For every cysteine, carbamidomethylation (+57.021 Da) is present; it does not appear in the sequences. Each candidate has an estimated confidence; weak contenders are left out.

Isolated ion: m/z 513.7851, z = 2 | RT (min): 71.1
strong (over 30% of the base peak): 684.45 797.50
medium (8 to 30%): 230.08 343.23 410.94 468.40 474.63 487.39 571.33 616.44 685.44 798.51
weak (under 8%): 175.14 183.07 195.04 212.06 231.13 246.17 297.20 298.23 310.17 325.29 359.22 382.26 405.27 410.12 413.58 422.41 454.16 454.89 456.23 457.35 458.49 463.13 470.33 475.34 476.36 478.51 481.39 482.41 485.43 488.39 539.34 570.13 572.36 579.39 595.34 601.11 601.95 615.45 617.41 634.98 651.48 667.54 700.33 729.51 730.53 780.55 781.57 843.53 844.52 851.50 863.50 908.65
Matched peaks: y2 +YK 310.17; y3 +F 457.35; y4 +N 571.33; y5 +L 684.45; y6 +L 797.50; b2 +TQ 230.08; b3 +L 343.23; b4 +L 456.23; b2-H2O 212.06; b3-H2O 325.29; b6-NH3 700.33; b7-NH3 863.50; y4 13C 572.36; y5 13C 685.44; y6 13C 798.51
Best candidate: TQLLNFYK, 99%
PTMs: none; Calculated monoisotopic mass: 1025.5546 Da; Matched intensity: 52%; Bond coverage: 5 of 7; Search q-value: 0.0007; From protein: Probable GTP-binding protein EngB (engB, Q600K7); Organism: Mesomycoplasma hyopneumoniae; Neutral mass: 1025.556 Da; Stretches of unproven order: T1-Q2, Y7-K8

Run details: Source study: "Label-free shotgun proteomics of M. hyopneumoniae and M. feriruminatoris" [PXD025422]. The study's record names Mesomycoplasma hyopneumoniae 232 and Mycoplasma feriruminatoris. Conditions of this sample: strain: 232; material: cells; medium: Hayflick medium without glucose with 0.5% sodium pyruvate; time: 48 h growth. Cleaved with trypsin. The mass spectrometer used was LTQ Orbitrap Velos, with CID as the fragmentation method. Expect fragment mass errors of up to 0.5 m/z.